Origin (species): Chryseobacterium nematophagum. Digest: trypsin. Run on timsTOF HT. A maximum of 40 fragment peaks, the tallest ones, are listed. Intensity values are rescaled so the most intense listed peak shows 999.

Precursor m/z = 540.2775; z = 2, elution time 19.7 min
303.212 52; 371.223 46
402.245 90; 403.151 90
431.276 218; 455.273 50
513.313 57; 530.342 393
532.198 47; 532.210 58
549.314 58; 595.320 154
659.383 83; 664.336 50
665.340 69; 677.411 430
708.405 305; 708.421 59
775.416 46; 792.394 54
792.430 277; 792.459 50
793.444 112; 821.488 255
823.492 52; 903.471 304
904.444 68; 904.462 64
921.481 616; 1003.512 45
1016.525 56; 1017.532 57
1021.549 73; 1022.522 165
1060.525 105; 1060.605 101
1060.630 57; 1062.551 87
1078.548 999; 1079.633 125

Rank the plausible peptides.
1. GTEDFVQRK (confidence 99%)

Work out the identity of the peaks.
y2 at 303.212; b4 at 403.151; y3 at 431.276; y4-NH3 at 513.313; y4 at 530.342; b5-H2O at 532.198; y5 at 677.411; y6-NH3 at 775.416; y6 at 792.430; y7-H2O at 903.471; y7-NH3 at 904.444; y7 at 921.481; y8 at 1022.522

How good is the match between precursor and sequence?
theoretical_mz=540.2776; error=-0.3 ppm.

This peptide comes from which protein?
RHS repeat-associated core domain-containing protein (D1632_05400, A0A3M7LE95), residues 908 to 916.